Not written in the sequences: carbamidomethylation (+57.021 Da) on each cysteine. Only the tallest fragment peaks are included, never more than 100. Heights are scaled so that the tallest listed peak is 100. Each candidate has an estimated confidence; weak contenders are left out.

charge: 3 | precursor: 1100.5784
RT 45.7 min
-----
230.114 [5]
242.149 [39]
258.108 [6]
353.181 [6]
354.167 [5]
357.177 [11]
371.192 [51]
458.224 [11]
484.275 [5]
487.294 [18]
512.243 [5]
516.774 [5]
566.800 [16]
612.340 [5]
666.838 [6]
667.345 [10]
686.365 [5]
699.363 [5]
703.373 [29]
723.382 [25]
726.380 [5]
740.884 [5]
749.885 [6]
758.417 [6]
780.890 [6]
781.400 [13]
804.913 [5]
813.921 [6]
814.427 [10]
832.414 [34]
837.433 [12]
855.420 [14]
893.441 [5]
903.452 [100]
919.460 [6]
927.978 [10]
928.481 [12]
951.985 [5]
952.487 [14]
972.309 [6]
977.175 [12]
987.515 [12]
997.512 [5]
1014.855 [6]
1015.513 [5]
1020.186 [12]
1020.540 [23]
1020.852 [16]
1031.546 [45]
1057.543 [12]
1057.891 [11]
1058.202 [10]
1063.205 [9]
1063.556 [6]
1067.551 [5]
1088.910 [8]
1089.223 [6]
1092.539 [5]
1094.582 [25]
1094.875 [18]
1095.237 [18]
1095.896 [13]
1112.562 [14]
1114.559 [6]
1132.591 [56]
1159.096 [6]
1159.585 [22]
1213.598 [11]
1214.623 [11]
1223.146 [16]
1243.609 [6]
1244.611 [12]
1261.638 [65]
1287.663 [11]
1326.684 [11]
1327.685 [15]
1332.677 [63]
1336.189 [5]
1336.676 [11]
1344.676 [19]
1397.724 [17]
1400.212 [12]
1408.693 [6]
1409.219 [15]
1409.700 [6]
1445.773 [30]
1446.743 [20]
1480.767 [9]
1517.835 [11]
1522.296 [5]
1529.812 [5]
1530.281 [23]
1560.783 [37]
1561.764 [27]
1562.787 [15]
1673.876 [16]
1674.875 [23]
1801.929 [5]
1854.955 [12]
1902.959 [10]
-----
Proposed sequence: IQELQNEKETLATQLDLAETKAESEQLAR
Reliability: 90%
PTMs: none | Error: +7.3 ppm | Bond coverage: 23 of 28 | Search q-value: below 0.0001 | Protein's organism: Homo sapiens | Precursor neutral mass: 3298.713 Da | Order taken from the database: I1-Q2, S24-E25, Q26-R29
Annotation: {"487.294": "y4", "703.373": "y6", "832.414": "y7", "903.452": "y8", "1031.546": "y9", "1132.591": "y10", "566.800": "y10^2", "1261.638": "y11", "1332.677": "y12", "666.838": "y12^2", "1445.773": "y13", "723.382": "y13^2", "1560.783": "y14", "780.890": "y14^2", "1673.876": "y15", "837.433": "y15^2", "1801.929": "y16", "1902.959": "y17", "951.985": "y17^2", "987.515": "y18^2", "1094.582": "y20^2", "1159.096": "y21^2", "1223.146": "y22^2", "1287.663": "y23^2", "1344.676": "y24^2", "1408.693": "y25^2", "977.175": "y26^3", "1020.186": "y27^3", "242.149": "b2", "371.192": "b3", "484.275": "b4", "612.340": "b5", "726.380": "b6", "855.420": "b7", "1112.562": "b9", "1213.598": "b10", "1326.684": "b11", "1397.724": "b12", "699.363": "b12^2", "749.885": "b13^2", "813.921": "b14^2", "1854.955": "b16", "927.978": "b16^2", "1243.609": "y11-H2O", "1244.611": "y11-NH3", "1214.623": "y22-NH3^2", "1336.189": "y24-NH3^2", "1400.212": "y25-NH3^2", "353.181": "b3-H2O", "354.167": "b3-NH3", "1480.767": "b13-H2O", "740.884": "b13-H2O^2", "804.913": "b14-H2O^2", "919.460": "b16-NH3^2", "1094.875": "precursor-NH3^3", "230.114": "int TQ", "258.108": "int QE", "357.177": "int QLD", "458.224": "int TQLD", "814.427": "b14^2 M+1", "928.481": "b16^2 M+1", "1327.685": "b11 M+1", "1674.875": "y15 M+1"}

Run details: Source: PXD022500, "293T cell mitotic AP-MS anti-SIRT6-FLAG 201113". The specimen is from Homo sapiens. Conditions of this sample: strain: HEK293T; material: cells; treatment: paclitaxel (mitotic arrest); time: mitosis; medium: DMEM with 10% fetal bovine serum; extract: anti-FLAG immunoprecipitation, in-gel digest. Proteins were subjected to digestion with trypsin. Acquired on Q Exactive HF with HCD.